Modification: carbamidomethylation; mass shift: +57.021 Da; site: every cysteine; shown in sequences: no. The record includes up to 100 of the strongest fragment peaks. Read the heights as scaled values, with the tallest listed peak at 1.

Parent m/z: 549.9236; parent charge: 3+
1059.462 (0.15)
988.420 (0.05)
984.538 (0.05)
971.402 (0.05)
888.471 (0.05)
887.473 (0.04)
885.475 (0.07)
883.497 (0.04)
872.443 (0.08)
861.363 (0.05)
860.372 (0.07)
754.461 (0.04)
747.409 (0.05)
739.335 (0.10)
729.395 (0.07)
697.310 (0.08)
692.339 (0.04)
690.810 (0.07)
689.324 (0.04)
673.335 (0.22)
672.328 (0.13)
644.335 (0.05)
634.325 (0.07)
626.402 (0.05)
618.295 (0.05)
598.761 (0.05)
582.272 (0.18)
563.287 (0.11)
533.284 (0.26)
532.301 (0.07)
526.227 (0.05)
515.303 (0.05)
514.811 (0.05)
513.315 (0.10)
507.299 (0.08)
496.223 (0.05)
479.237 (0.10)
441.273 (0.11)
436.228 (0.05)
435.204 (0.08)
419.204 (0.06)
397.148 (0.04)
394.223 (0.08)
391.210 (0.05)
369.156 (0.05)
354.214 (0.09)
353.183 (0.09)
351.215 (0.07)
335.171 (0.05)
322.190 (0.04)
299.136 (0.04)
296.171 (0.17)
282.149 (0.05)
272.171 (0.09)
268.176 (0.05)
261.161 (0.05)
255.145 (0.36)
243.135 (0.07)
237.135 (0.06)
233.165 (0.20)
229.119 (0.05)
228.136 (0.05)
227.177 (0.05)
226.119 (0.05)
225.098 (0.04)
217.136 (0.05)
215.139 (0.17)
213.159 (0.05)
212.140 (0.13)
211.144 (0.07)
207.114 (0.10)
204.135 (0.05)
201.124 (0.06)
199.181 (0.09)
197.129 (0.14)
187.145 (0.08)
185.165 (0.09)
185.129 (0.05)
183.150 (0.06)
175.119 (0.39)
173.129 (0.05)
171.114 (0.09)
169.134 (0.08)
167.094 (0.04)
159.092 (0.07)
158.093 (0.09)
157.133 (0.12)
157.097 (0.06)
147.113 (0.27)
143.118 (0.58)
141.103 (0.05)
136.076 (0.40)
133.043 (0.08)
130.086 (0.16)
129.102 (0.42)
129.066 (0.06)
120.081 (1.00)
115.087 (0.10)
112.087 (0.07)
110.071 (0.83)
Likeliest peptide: GLPPSHAQYDFMER
Confidence: 99%
Modified residues: none
Precursor mass error: -1.3 ppm
Bond coverage: 10 of 13
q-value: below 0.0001
Source protein: Teneurin-2 (TENM2, Q9NT68)
Annotation: imm(F) (120.081), imm(H) (110.071), a2 (143.118), imm(Y) (136.076), y1 (175.119), y4 (582.272), y8 (1059.462), y12²⁺ (739.335), b2 (171.114), y1-NH3 (158.093), y3 (435.204), y5 (697.310), y6 (860.372), y11²⁺ (690.810), imm(R-NH3) (112.087), int(PPSH) (419.204), y7-NH3 (971.402), y7 (988.420), y9²⁺ (598.761)

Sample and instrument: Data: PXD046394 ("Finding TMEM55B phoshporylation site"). Source species: Homo sapiens. The sample: strain: U2OS; material: cells; genotype: TMEM55B wild type-GFP expression (adenovirus); treatment: sodium arsenite; dose: 300 µM; time: 2 h; extract: GFP pull-down, gel band, chymotrypsin digest. For these measurements the instrument was Orbitrap Fusion Lumos and fragmentation was done by HCD.